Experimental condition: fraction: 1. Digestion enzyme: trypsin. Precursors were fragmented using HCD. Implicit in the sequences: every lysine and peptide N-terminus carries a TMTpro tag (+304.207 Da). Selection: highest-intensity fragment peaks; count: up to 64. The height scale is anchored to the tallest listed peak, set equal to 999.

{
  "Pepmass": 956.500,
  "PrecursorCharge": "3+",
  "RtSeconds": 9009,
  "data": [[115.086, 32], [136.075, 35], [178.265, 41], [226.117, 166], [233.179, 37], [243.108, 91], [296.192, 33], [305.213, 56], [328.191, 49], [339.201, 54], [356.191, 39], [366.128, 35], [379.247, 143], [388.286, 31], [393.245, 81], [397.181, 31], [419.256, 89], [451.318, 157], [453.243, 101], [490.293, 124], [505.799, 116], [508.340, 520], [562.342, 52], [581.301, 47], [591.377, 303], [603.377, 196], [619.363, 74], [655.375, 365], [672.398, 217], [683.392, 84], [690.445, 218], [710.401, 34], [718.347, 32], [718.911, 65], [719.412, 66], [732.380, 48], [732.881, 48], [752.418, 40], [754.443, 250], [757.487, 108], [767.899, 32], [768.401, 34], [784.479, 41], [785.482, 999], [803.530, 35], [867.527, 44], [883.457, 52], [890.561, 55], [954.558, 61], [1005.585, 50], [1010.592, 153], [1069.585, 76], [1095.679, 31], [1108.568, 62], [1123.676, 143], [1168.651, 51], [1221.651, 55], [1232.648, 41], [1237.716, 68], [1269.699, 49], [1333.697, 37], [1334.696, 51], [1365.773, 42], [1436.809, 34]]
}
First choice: NAIS[Phospho]LPQLNQATYDSLVM[Oxidation]GK (very strong)
Calculated monoisotopic mass: 2866.4797 Da
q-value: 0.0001
Ion assignments:
  136.075 imm(Y)
  226.117 internal-PQ
  243.108 internal-NQ
  296.192 y(3)-CH4SO(2+)
  305.213 whole tag
  328.191 y(3)(2+)
  339.201 internal-LPQ
  356.191 internal-QLN
  366.128 internal-YDS
  419.256 b(1)
  451.318 y(1)
  453.243 internal-PQLN
  490.293 b(2)
  508.340 y(2)
  581.301 internal-PQLNQ
  591.377 y(3)-CH4SO
  603.377 b(3)
  655.375 y(3)
  672.398 b(4)-H3PO4
  690.445 y(4)-CH4SO
  754.443 y(4)
  785.482 b(5)-H3PO4
  803.530 y(5)-CH4SO
  867.527 y(5)
  883.457 b(5)
  890.561 y(6)-CH4SO
  954.558 y(6)
  1005.585 y(7)-CH4SO
  1010.592 b(7)-H3PO4
  1069.585 y(7)
  1108.568 b(7)
  1123.676 b(8)-H3PO4
  1168.651 y(8)-CH4SO
  1221.651 b(8)
  1232.648 y(8)
  1237.716 b(9)-H3PO4
  1269.699 y(9)-CH4SO
  1333.697 y(9)
  1334.696 y(9) isotope
  1365.773 b(10)-H3PO4
  1436.809 b(11)-H3PO4